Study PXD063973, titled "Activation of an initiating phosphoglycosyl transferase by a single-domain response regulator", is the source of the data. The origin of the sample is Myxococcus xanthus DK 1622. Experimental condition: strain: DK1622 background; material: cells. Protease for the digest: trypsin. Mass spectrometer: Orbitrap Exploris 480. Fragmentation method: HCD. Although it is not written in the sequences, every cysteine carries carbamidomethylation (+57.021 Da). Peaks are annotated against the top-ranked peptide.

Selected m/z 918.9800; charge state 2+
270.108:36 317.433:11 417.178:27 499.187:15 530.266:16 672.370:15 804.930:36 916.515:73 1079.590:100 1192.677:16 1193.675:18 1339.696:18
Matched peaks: 916.515 y8 | 1079.590 y9 | 1192.677 y10 | 804.930 y14(2+) | 270.108 DPG internal | 417.178 PGDF internal | 1193.675 y10 isotope
Peptide call: LDPGDFIYPLFVVEGR
Probability correct: 90%
Chemical formula: C88H129N19O24
Calculated mass: 1835.9458 Da
Error: -0.2 ppm
Intensity explained: 81%
Protein: Delta-aminolevulinic acid dehydratase (hemB, Q1D4Z5)
Observed mass: 1835.945 Da
Residues whose order the peaks leave open: L1-D2, P3-F6, P9-R16